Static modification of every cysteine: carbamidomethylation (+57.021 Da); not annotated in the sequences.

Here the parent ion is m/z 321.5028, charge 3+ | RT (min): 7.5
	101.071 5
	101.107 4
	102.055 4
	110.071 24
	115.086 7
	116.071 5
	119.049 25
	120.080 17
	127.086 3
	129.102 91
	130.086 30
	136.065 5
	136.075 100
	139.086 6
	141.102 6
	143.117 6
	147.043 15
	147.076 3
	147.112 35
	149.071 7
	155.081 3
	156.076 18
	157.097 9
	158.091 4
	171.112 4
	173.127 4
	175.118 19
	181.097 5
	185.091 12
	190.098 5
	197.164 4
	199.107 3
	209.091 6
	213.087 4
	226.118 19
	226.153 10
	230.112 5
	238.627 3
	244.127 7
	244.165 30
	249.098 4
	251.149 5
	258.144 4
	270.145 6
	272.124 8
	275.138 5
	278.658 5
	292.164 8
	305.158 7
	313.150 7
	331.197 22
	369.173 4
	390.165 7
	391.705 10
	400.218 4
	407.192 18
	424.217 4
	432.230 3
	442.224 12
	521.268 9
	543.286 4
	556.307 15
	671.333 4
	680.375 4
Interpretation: YKDPQSPK
Estimated confidence: high
Modifications: none
Chemical formula: C43H67N11O14
Intensity explained: 64%
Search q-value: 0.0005
From protein: Lipid-binding protein (DASC09_013650, A0AAV5QI27)
Identified fragments:
- Imm-Y, 136.075
- y1-H2O, 129.102
- y1, 147.112
- y2, 244.165
- y1-NH3, 130.086
- y3, 331.197
- internal PQ, 226.118
- b3, 407.192
- y5, 556.307
- y4-NH3, 442.224
- internal SP, 185.091
- y7-NH3++, 391.705
- y2-H2O, 226.153
- y3-H2O++, 157.097
- b2, 292.164
- internal KD, 244.127
- internal PQS, 313.150
- b3-NH3, 390.165
- y5-NH3++, 270.145
- Imm-Q, 101.071
- y5++, 278.658
- b2-NH3, 275.138
- y7++, 400.218
- internal DP, 213.087
- y6, 671.333
- Imm-K, 101.107

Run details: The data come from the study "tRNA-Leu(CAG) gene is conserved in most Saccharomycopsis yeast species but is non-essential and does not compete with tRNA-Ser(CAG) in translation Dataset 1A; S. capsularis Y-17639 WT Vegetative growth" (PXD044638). Biological source: Saccharomycopsis capsularis. Experimental condition: strain: NRRL Y-17639; genotype: wild type; material: cells; medium: YPD agar; time: vegetative growth, 3 days. Digest: trypsin. Instrument = Q Exactive; fragmentation = HCD.